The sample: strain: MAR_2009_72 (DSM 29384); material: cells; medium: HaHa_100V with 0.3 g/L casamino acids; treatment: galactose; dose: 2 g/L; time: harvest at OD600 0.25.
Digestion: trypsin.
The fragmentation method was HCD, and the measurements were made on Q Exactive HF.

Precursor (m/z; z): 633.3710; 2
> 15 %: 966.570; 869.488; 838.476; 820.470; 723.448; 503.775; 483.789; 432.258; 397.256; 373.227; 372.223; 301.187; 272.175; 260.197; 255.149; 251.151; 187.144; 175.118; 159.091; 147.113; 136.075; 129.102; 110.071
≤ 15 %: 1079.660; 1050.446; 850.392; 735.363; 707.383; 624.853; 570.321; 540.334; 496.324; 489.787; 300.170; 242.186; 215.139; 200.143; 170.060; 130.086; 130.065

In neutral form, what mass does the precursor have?
By the relation M = (m/z − 1.00728) × 2, M is 1264.727 Da.

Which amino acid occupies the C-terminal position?
K = lysine.

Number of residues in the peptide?
It contains 10 residues.

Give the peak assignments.
* 147.113 = y1 +K
* 260.197 = y2 +L
* 397.256 = y3 +H
* 496.324 = y4 +V
* 723.448 = y6 +NL
* 838.476 = y7 +D
* 966.570 = y8 +K
* 483.789 = y8^2
* 1079.660 = y9 +L
* 540.334 = y9^2
* 300.170 = b2 +WL
* 869.488 = b7
* 503.775 = b8^2 +H
* 129.102 = y1-18
* 130.086 = y1-17
* 242.186 = y2-18
* 820.470 = y7-18
* 272.175 = a2
* 624.853 = prec-17^2
* 251.151 = internal HL
* 110.071 = imm H
* 159.091 = imm W

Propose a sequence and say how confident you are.
  WLKDNLVHLK	99%